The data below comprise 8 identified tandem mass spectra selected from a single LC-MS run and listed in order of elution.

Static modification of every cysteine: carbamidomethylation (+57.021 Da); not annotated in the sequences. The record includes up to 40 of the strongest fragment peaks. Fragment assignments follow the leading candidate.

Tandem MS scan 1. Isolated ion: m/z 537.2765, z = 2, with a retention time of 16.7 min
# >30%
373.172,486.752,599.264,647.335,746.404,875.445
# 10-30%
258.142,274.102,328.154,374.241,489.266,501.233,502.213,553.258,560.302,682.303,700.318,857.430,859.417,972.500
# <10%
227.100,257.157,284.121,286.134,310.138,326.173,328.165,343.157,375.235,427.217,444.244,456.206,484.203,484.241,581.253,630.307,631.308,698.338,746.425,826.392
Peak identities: 374.24 y3 +VQK, 489.27 y4 +D, 560.30 y5 +A, 647.34 y6 +S, 746.40 y7 +V, 875.45 y8 +E, 972.50 y9 +P, 486.75 y9++, 328.15 b3 +TPE, 427.22 b4 +V, 700.32 b7 +SAD, 258.14 y2-NH3, 630.31 y6-NH3, 857.43 y8-H2O, 310.14 b3-H2O, 682.30 b7-H2O, 274.10 int(SAD), 326.17 int(PEV), 373.17 int(VSAD), 484.24 int(PEVSA), 599.26 int(PEVSAD)
Best hit: TPEVSADVQK, 99%
Explained intensity: 78%
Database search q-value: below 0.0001

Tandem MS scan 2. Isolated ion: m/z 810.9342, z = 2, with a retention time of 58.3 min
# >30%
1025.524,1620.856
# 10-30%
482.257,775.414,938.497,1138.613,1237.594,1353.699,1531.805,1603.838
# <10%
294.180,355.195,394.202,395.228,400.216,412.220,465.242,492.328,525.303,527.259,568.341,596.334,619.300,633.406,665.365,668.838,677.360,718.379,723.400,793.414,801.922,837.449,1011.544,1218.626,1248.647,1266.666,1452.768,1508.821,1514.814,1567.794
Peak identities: 294.18 y2 +FK, 395.23 y3 +T, 482.26 y4 +S, 723.40 y6 +LQ, 837.45 y7 +N, 938.50 y8 +T, 1025.52 y9 +S, 1138.61 y10 +L, 1266.67 y11 +Q, 1353.70 y12 +S, 677.36 y12++, 1452.77 y13 +V, 775.41 y14++ +P, 355.20 b4, 596.33 b6 +QL, 1011.54 b10, 1248.65 y11-H2O, 668.84 y12-NH3++, 718.38 y13-NH3++, 1531.81 y14-H2O, 465.24 b5-H2O, 665.37 b7-H2O, 568.34 a6, 801.92 p-H2O++, 1620.86 p, 412.22 int(PVSQ), 525.30 int(PVSQL)
Best hit: APVSQLSTNLQSTFK, 99%
Explained intensity: 83%
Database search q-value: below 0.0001

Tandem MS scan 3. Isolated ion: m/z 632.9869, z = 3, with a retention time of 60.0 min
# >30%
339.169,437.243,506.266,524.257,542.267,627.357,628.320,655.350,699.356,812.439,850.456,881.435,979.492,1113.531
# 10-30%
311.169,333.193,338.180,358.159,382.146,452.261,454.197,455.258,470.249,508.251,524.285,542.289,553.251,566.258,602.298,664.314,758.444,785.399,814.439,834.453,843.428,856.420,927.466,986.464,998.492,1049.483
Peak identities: 333.19 y2 +WK, 470.25 y3 +H, 628.32 y5 +TG, 699.36 y6 +A, 812.44 y7 +L, 927.47 y8 +D, 998.49 y9 +A, 1113.53 y10 +D, 455.26 b4, 542.29 b5 +S, 338.18 b3-H2O, 339.17 b3-NH3, 437.24 b4-H2O, 524.29 b5-H2O, 881.44 b8-H2O, 358.16 int(IED)
Best hit: QQVVSIEDADLATGHWK, 99%
Explained intensity: 50%
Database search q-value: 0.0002

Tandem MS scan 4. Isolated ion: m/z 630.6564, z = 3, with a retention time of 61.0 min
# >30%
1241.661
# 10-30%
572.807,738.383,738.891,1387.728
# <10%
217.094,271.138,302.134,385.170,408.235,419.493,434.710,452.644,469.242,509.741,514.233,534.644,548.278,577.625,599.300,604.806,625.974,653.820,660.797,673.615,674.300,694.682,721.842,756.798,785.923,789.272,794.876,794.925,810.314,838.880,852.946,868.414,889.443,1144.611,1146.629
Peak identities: 1144.61 y10, 572.81 y10++, 1241.66 y11 +P, 738.38 y13++ +SF, 794.93 y14++ +I, 302.13 b3 +VSD, 785.92 y14-H2O++, 408.24 int(PPGR), 738.89 y13++ 13C
Best hit: VSDISFPPGRPTFDNIK, 90%
Explained intensity: 49%
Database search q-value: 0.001

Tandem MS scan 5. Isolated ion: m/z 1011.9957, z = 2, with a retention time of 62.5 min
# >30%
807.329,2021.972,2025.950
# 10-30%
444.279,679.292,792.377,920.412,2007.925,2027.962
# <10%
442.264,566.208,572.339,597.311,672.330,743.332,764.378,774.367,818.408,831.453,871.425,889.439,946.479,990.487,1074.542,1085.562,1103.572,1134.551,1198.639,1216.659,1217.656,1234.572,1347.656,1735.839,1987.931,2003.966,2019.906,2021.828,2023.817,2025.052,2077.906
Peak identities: 807.33 y7, 920.41 y8 +I, 1134.55 y10 +TL, 946.48 y18++, 818.41 b8, 889.44 b9 +A, 990.49 b10 +T, 1103.57 b11 +L, 1216.66 b12 +I, 743.33 y7-CH4SO, 672.33 b7-H2O, 871.43 b9-H2O, 1085.56 b11-H2O, 1198.64 b12-H2O
Best hit: MLTVTSGQATLIPSM(ox)DEGR, 90%
Explained intensity: 32%
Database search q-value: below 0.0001

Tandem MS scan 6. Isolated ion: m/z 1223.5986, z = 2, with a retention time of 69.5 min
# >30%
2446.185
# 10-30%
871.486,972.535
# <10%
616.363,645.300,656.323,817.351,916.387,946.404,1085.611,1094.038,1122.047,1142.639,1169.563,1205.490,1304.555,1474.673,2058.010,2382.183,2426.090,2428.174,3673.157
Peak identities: 616.36 y6, 871.49 y9 +PSA, 972.54 y10 +T, 1085.61 y11 +I, 1142.64 y12 +G, 2058.01 y20, 645.30 b5, 817.35 b7 +GD, 1205.49 b10 +ECV, 1304.56 b11 +V, 1474.67 b13 +GI, 2446.19 p
Best hit: M(ox)IQQQGDECVVGITPSADAIIGK, 90%
Explained intensity: 86%
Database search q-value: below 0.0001

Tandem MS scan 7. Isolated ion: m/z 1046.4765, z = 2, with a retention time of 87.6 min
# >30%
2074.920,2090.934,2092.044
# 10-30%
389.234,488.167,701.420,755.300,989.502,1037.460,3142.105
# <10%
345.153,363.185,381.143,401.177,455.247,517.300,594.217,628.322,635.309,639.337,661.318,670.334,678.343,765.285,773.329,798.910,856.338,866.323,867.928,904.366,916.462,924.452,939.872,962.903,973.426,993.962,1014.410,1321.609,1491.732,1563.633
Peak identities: 389.23 y3 +LEK, 517.30 y4 +Q, 701.42 y6 +AL, 989.50 y8 +QC, 924.45 y16++, 755.30 b7-NH3, 1037.46 p-H2O++
Best hit: DEWGNGLEAMQCALQLEK, 90%
Explained intensity: 18%
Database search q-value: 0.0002

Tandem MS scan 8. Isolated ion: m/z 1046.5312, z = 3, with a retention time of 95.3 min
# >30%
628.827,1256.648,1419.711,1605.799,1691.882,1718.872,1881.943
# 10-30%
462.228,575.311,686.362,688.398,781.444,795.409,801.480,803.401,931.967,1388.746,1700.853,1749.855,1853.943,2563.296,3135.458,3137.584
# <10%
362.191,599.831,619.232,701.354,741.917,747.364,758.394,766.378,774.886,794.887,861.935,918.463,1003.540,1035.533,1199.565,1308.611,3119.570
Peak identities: 462.23 y4, 575.31 y5 +L, 688.40 y6 +L, 801.48 y7 +L, 1256.65 y11, 628.83 y11++, 1419.71 y12 +Y, 795.41 y14++ +GL, 1749.86 y15 +C, 931.97 y16++ +L, 1003.54 b9, 1388.75 b13, 774.89 b14++ +C, 1605.80 b15 +G, 803.40 b15++, 1718.87 b16 +L, 1881.94 b17 +Y, 2563.30 b23, 701.35 y12-H2O++, 758.39 y13-NH3++, 686.36 b13-NH3++, 766.38 b14-NH3++, 794.89 b15-NH3++, 1700.85 b16-H2O, 1853.94 a17, 3137.58 p
Best hit: KIGLSELFDSANLCGLYPDNELLLTDAR, 90%
Explained intensity: 83%
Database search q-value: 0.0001

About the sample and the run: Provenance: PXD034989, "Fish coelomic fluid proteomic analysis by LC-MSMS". Proteins were digested with trypsin. Note that the instrument was timsTOF Pro.